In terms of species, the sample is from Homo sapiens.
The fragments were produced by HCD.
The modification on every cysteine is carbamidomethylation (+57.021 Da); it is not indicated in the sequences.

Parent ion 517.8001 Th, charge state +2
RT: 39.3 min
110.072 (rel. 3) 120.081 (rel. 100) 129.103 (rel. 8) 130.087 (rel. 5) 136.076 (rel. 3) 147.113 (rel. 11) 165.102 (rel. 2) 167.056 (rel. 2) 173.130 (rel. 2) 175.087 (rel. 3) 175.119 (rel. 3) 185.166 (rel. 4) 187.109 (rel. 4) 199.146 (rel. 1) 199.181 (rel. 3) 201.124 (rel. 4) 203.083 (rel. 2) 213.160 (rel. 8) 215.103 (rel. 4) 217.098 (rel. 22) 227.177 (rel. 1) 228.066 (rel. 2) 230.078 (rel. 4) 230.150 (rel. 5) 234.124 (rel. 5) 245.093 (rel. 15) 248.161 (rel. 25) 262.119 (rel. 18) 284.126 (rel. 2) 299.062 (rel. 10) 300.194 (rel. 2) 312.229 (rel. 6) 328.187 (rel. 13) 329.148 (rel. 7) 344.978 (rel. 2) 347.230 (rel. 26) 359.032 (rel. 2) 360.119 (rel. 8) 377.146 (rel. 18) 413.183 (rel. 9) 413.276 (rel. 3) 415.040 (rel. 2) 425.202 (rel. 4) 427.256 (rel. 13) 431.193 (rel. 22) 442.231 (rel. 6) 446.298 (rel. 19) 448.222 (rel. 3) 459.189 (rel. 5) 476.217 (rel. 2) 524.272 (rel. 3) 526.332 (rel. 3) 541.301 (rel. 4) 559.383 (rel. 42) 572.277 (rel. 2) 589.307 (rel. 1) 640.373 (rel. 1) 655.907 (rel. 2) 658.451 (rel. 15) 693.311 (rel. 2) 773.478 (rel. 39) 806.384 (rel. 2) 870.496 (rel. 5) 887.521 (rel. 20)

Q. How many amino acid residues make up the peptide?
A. It contains 9 residues.

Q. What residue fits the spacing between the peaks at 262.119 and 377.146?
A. The step is 115.027; aspartate (D) has residue mass 115.027 and matches it.

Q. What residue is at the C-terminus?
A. Lysine, K.

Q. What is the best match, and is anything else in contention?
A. FNDVLVVTK
ID confidence: confident
Not ruled out: none found

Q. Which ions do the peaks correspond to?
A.
* 147.113 = y1
* 248.161 = y2
* 347.230 = y3
* 446.298 = y4
* 559.383 = y5
* 658.451 = y6
* 773.478 = y7
* 887.521 = y8
* 262.119 = b2
* 377.146 = b3
* 476.217 = b4
* 129.103 = y1-H2O
* 130.087 = y1-NH3
* 230.150 = y2-H2O
* 870.496 = y8-NH3
* 245.093 = b2-NH3
* 360.119 = b3-NH3
* 459.189 = b4-NH3
* 572.277 = b5-NH3
* 234.124 = a2
* 448.222 = a4
* 173.130 = int VT-CO
* 185.166 = int VL-CO
* 187.109 = int DV-CO
* 199.146 = int VV
* 201.124 = int VT
* 213.160 = int VL
* 215.103 = int DV
* 230.078 = int ND
* 300.194 = int VVT
* 312.229 = int VLV
* 328.187 = int DVL
* 329.148 = int NDV
* 413.276 = int LVVT
* 427.256 = int DVLV
* 442.231 = int NDVL
* 120.081 = imm F

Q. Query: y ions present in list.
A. y1, y2, y3, y4, y5, y6, y7 and y8.

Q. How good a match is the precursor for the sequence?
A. Against the calculated m/z of 517.7977, the error is +4.7 ppm.